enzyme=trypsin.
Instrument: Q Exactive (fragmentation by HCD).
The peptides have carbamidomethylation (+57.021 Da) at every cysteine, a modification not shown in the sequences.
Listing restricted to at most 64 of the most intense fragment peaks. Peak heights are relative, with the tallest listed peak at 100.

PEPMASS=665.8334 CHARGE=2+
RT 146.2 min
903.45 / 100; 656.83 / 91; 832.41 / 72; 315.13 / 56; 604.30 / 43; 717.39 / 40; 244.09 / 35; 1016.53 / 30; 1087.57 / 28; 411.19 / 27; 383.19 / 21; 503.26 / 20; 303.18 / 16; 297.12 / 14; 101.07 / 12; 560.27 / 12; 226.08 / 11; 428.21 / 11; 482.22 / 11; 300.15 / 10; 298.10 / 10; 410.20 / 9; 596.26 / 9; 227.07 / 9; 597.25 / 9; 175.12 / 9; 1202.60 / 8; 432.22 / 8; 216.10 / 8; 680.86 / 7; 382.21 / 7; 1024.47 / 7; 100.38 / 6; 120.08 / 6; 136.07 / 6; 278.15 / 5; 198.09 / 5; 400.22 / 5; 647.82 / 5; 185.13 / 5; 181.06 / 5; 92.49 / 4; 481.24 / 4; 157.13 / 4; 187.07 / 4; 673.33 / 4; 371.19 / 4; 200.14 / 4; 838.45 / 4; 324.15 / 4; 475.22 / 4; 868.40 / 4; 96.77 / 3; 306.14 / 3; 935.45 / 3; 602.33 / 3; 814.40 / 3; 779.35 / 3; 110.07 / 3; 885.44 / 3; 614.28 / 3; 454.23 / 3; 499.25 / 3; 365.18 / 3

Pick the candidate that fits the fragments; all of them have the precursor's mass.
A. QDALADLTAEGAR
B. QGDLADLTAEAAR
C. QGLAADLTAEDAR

Candidate A, QDALADLTAEGAR. Matched b and y ions stand at 16 for A, 4 for B and 3 for C.

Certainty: firm, 99%
Fragment matches: a1 101.07; internal-AL-CO 157.13; y1 175.12; internal-AL 185.13; internal-DA 187.07; a2 216.10; b2-H2O 226.08; b2-NH3 227.07; b2 244.09; b3-H2O 297.12; b3-NH3 298.10; internal-DAL 300.15; y3 303.18; b3 315.13; internal-DALA 371.19; a4 400.22; b4-H2O 410.20; b4-NH3 411.19; b4 428.21; y4 432.22; b5-H2O 481.24; b5-NH3 482.22; b5 499.25; y5 503.26; b6-H2O 596.26; b6-NH3 597.25; y6 604.30; b6 614.28; precursor-H2O²⁺ 656.83; y7 717.39; y8-H2O 814.40; y8 832.41; y9-H2O 885.44; y9 903.45; y10 1016.53; y11 1087.57; y12 1202.60